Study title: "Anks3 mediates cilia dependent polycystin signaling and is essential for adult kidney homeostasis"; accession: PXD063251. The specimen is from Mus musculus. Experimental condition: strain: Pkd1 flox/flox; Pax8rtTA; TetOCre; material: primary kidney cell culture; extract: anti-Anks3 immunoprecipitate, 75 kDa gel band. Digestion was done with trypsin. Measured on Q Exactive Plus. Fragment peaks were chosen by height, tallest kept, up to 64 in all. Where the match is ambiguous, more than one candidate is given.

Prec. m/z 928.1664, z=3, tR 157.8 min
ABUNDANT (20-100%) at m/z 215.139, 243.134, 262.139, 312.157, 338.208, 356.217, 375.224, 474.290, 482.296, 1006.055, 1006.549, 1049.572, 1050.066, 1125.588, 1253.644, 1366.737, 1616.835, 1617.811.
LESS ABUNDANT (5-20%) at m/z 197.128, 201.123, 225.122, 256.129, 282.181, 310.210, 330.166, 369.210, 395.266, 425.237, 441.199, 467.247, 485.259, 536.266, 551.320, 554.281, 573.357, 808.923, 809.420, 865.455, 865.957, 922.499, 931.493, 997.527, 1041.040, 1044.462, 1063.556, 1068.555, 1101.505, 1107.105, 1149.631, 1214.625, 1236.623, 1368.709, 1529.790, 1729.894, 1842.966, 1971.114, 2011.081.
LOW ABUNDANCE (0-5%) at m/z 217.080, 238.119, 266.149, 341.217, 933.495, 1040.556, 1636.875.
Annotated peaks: y2 +DK 262.139 | y3 +L 375.224 | y4 +V 474.290 | y5 +V 573.357 | y8 +TQE 931.493 | y9 +H 1068.555 | y10 +G 1125.588 | y11 +Q 1253.644 | y12 +L 1366.737 | y13 +Y 1529.790 | y14 +S 1616.835 | y14^2+ 808.923 | y15 +L 1729.894 | y15^2+ 865.455 | y16 +L 1842.966 | y18 +PA 2011.081 | y18^2+ 1006.055 | y19^2+ +S 1049.572 | y21^2+ +SI 1149.631 | b2 +EL 243.134 | b3 +L 356.217 | b4 +E 485.259 | b19^2+ 1041.040 | y11-NH3 1236.623 | y18-NH3^2+ 997.527 | y19-H2O^2+ 1040.556 | b2-H2O 225.122 | b3-H2O 338.208 | b4-H2O 467.247 | b5-H2O 554.281 | a2 215.139 | prec-NH3^3+ 922.499 | SI internal 201.123 | ES internal 217.080 | SPA-H2O internal 238.119 | SPA internal 256.129 | PAL internal 282.181 | LES-H2O internal 312.157 | LES internal 330.166 | ISPA internal 369.210 | PALL internal 395.266 | PALLS internal 482.296 | y14^2+ iso1 809.420 | y15^2+ iso1 865.957 | y18^2+ iso1 1006.549 | y19^2+ iso1 1050.066
Top candidate: ELLESISPALLSYLQGHTQEVVLDK, almost certain
Modified residues: none | Precursor error: -1.0 ppm | Share of listed intensity explained: 86% | Bond coverage: 19 of 24 | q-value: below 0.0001 | Protein match: Pumilio homolog 3 (Pum3, Q8BKS9) | Protein positions: 480-504 | Order not fixed by the main ion series: E1-L2, S5-I6, P8-A9, T18-Q19, D24-K25